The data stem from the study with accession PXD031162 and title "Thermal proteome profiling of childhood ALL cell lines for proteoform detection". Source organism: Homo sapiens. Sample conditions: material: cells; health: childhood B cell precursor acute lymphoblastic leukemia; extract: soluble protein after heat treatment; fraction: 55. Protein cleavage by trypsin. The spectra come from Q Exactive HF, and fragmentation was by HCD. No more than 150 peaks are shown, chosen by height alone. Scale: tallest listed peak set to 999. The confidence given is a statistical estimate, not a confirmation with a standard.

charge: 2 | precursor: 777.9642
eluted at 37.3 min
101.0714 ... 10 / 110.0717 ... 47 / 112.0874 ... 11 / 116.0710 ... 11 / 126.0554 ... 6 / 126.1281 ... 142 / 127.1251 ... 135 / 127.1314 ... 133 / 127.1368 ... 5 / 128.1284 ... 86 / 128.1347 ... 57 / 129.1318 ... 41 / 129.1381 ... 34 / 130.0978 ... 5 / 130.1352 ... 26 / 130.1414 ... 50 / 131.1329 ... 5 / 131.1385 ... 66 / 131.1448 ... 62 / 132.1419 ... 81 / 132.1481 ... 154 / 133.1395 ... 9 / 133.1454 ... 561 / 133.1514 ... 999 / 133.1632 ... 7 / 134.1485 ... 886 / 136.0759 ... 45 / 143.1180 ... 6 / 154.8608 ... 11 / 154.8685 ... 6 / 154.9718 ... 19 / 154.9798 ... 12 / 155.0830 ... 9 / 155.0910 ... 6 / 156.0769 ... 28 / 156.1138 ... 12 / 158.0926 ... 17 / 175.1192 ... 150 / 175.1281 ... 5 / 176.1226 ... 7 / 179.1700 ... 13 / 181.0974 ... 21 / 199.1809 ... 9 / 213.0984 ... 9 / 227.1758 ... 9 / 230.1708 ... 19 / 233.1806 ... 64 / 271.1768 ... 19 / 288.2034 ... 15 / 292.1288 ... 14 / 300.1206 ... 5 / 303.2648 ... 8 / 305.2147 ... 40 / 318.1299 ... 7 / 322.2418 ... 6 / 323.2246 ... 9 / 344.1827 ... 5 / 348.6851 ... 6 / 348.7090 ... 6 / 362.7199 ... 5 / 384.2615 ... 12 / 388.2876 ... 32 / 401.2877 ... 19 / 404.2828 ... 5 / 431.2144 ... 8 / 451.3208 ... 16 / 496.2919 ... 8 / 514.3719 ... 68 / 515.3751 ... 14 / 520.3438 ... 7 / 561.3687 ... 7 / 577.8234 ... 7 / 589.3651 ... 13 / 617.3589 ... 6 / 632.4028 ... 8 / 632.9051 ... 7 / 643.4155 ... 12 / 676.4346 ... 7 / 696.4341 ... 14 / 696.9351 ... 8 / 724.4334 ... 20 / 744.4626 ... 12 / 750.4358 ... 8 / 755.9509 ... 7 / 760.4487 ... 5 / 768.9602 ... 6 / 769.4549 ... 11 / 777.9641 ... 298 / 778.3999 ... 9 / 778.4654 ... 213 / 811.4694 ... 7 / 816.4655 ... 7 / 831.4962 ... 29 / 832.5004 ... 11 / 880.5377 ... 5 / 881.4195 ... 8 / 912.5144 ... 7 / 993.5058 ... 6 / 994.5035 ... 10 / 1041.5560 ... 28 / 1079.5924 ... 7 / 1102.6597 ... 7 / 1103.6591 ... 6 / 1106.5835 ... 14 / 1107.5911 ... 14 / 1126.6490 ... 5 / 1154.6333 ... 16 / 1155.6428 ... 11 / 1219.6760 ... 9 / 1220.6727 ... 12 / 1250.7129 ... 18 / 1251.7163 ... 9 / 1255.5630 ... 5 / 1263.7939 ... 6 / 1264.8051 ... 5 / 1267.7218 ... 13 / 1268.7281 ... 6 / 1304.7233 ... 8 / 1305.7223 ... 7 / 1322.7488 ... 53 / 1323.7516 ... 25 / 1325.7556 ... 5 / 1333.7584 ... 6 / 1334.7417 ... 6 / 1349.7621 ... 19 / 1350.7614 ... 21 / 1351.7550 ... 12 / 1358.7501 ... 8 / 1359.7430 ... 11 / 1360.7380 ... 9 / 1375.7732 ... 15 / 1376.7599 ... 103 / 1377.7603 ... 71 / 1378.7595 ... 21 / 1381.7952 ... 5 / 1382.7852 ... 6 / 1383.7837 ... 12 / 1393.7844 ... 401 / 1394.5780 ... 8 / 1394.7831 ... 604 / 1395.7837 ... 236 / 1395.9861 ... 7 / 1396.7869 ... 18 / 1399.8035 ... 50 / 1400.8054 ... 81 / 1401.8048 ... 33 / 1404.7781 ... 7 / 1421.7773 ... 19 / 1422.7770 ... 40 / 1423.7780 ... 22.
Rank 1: YQK[TMTpro]STELLIR, 99%
Calculated monoisotopic mass: 1553.9102 Da
Intensity explained: 65%
Marked peaks: reporter 133.1514 | reporter 134.1485 | reporter 133.1454 | prec²⁺ 777.9641 | prec²⁺ 13C 778.4654 | reporter 132.1481 | y1 175.1192 | reporter 126.1281 | reporter 127.1251 | reporter 127.1314 | reporter 128.1284 | reporter 132.1419 | y4 514.3719 | reporter 131.1385 | reporter 131.1448 | reporter 128.1347 | reporter 130.1414 | immonium Y 136.0759 | reporter 129.1318 | tag ion 305.2147 | reporter 129.1381 | y7 831.4962 | b6 1041.5560 | reporter 130.1352 | b3 724.4334 | y2-NH3 271.1768 | y3 401.2877 | y1-NH3 158.0926 | b7 1154.6333 | y2 288.2034 | y9²⁺ 696.4341 | y4 13C 515.3751 | b2 292.1288 | b8 1267.7218 | y6 744.4626 | y5 643.4155 | y3-NH3 384.2615 | y7 13C 832.5004 | immonium R-NH3 112.0874 | prec-NH3²⁺ 769.4549 | b7 13C 1155.6428 | immonium Q 101.0714 | reporter 133.1395 | y9²⁺ 13C 696.9351 | y8²⁺ 632.4028 | internal STEL 431.2144 | internal K[TMTpro]STE 750.4358 | y1 13C 176.1226 | b7²⁺ 577.8234 | b4 811.4694 | b5 912.5144 | internal STE 318.1299 | y8²⁺ 13C 632.9051 | prec-H2O²⁺ 768.9602 | y8 1263.7939 | b8 13C 1268.7281 | reporter 127.1368 | internal STE-H2O 300.1206 | internal TEL 344.1827 | a7 1126.6490 | y8 13C 1264.8051 | reporter 131.1329